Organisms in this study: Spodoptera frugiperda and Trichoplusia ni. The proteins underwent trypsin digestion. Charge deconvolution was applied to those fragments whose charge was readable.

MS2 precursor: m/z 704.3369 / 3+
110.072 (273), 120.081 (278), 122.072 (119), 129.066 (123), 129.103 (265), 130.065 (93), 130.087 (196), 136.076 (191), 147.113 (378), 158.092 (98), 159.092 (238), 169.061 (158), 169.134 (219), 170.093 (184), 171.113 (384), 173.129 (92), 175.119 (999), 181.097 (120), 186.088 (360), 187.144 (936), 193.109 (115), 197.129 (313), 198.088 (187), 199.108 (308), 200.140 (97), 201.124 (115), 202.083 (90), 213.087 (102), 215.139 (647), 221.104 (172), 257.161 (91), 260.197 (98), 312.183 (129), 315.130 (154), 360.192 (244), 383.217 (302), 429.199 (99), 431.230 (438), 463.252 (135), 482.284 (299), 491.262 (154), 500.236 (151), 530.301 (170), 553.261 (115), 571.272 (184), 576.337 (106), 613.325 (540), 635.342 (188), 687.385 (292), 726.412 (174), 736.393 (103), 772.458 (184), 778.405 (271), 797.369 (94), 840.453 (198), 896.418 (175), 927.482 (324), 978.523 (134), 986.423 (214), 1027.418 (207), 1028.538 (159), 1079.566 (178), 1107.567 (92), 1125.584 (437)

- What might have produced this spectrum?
  TPTEAAWNDPTSNLMVAHR
Confidence in the match: firm
Other possibilities: none in contention

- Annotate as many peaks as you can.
  imm H 110.072 | y1-NH3 158.092 | imm W 159.092 | a2 171.113 | y1 175.119 | b2-H2O 181.097 | b2 199.108 | int SN 202.083 | int DP 213.087 | y3 383.217 | b4 429.199 | y4 482.284 | b5 500.236 | b6-H2O 553.261 | b6 571.272 | y5 613.325 | y6 726.412 | y7 840.453 | y8 927.482 | b9 986.423 | y9 1028.538 | y10-H2O 1107.567 | y10 1125.584

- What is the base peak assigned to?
  The peak at m/z 175.119 is the ion y1, which here means the last residue (R), charge 1+.

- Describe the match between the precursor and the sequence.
  Referenced to the computed m/z of 704.3373, the error is -0.6 ppm.

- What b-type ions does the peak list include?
  b2, b4, b5, b6 and b9.